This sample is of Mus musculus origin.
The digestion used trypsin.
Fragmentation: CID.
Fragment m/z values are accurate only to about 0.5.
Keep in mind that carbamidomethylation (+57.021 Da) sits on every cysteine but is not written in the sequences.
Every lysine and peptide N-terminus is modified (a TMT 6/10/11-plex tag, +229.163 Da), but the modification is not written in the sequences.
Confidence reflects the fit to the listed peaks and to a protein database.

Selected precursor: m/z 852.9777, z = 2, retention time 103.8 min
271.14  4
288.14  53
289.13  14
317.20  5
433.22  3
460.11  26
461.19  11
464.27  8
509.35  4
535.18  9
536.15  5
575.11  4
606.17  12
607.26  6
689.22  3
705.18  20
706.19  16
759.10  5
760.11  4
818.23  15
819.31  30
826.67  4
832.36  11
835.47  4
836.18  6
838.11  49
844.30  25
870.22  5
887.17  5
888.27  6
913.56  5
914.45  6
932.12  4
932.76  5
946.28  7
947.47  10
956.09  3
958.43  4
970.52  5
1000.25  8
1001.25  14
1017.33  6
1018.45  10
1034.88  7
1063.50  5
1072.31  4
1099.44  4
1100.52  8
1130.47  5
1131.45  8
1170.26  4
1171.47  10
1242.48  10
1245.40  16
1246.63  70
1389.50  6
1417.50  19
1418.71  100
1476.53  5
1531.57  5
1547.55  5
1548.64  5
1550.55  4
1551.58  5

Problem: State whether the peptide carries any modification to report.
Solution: No reportable modification.

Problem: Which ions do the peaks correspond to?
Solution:
288.14	y2
460.11	y4
705.18	b5
1417.50	b12
1245.40	b10
818.23	b6
606.17	b4
461.19	y4 M+1
535.18	b3
1000.25	y9
946.28	b7
1389.50	a12
1017.33	b8
607.26	b4 M+1
1130.47	b9
887.17	y8
870.22	y8-NH3
759.10	y7
1099.44	y10
575.11	y5

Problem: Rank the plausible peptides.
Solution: SFAAVIQALDGDIR
Estimated confidence: very high, 99%
Other candidates: -

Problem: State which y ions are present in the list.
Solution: y2, y4, y5, y7, y8, y9 and y10.

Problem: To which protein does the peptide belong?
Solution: Squalene synthase (Fdft1, P53798), residues 53 to 66 (other genes whose proteins hold it: 1).

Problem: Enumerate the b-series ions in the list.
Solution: b3, b4, b5, b6, b7, b8, b9, b10 and b12.

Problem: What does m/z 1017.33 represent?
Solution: It is b8 at m/z 1017.33: the first 8 residues (SFAAVIQA), charge 1+.